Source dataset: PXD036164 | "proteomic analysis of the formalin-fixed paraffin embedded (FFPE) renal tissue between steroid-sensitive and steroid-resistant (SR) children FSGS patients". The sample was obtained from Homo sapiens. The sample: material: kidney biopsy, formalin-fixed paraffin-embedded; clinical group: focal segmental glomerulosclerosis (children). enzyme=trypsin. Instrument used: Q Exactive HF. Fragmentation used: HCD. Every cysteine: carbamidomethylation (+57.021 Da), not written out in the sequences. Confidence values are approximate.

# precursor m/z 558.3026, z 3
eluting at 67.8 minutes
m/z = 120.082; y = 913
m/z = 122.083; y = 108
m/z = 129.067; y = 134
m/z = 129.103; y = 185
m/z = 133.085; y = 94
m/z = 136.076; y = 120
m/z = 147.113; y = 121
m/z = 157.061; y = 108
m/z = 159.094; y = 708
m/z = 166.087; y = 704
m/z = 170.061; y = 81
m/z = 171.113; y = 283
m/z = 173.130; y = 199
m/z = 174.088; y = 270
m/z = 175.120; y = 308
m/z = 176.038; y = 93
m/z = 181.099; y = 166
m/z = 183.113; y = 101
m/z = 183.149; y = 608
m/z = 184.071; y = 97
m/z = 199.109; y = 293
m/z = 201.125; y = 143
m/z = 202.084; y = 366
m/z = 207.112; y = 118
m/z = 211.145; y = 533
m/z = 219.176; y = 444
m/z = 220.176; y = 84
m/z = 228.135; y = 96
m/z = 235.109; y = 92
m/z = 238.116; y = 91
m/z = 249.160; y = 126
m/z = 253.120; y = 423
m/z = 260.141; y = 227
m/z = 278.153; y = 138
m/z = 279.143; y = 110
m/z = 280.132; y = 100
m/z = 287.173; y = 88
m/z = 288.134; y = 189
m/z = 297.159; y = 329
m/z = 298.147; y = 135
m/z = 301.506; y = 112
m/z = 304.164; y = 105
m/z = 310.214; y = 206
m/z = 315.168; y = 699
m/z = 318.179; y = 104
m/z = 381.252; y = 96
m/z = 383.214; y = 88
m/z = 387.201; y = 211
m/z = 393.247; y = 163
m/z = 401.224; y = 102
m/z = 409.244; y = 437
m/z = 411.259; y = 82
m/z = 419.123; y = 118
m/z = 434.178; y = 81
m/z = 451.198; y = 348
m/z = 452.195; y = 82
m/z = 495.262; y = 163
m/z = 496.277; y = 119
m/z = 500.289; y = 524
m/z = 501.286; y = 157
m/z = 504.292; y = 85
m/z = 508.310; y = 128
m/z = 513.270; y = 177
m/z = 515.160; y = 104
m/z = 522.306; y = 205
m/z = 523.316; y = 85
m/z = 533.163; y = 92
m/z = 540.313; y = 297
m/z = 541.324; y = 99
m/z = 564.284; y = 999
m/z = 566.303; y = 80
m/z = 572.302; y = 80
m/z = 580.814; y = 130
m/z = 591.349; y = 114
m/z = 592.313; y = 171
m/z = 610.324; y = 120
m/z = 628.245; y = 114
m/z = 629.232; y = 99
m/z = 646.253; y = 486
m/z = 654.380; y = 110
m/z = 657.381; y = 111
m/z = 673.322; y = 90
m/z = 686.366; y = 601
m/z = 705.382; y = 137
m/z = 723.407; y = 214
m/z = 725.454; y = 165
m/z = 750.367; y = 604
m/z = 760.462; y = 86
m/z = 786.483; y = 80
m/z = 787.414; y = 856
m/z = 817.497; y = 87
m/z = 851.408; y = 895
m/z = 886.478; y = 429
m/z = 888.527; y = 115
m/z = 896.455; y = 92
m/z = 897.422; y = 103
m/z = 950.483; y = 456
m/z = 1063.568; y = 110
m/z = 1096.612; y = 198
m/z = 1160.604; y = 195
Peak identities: imm(W) at 159.094; a2 at 174.088; y1 at 175.120; b2-H2O at 184.071; b2 at 202.084; a3 at 287.173; b3-H2O at 297.159; y2 at 304.164; int. PIV at 310.214; b3 at 315.168; y3-CH4SO at 387.201; int. TWL at 401.224; y3 at 451.198; b5-H2O at 495.262; y4-CH4SO at 500.289; b5 at 513.270; y4 at 564.284; y9-NH3(2+) at 572.302; y9(2+) at 580.814; b6-H2O at 592.313; b6 at 610.324; y5-CH4SO at 686.366; b7 at 723.407; y5 at 750.367; y6-CH4SO at 787.414; y6 at 851.408; y7-CH4SO at 886.478; y7 at 950.483; y8 at 1063.568
Candidates:
#1 NSLPTPIVTWLM[+15.9949]ER: 99%
Formula: C75H121N19O22S | Matched intensity: 45% | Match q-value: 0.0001 | Stretches of unproven order: N1-S2, P4-T5